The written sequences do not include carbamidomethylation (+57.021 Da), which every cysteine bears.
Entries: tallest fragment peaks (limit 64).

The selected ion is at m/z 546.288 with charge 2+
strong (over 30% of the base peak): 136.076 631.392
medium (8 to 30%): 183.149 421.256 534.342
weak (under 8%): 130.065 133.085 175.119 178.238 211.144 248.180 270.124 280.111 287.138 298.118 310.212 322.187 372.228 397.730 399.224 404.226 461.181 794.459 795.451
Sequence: [Gln->pyro-Glu]-QWYPIVFR
Confidence in the match: 99%
Mods: cyclisation to pyroglutamate on the N-terminus | Formula: C56H74N12O11 | Matched intensity: 94% | Bond coverage: 6 of 7 | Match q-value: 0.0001 | Organism: Trichoplusia ni | Stretches of unproven order: Q1-W2
Annotation:
y5	631.392
Imm-Y	136.076
y3	421.256
y4	534.342
int PI-CO	183.149
y2	322.187
int PI	211.144
y6	794.459
y1	175.119
b2	298.118
a2	270.124
b3	461.181
b2-H2O	280.111
int PIV	310.212
y3-NH3	404.226
y6^2+	397.730

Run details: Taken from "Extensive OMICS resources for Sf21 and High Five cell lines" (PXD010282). The study's record names Spodoptera frugiperda and Trichoplusia ni. Experimental condition: strain: High Five; material: cells; extract: tryptic peptides, high pH reversed-phase prefractionated; method: MaxQuant Andromeda peak list, HCD FTMS. Digestion was done with trypsin. These are deconvoluted peaks, so an ion of higher charge, the precursor included, can appear at its 1+ m/z.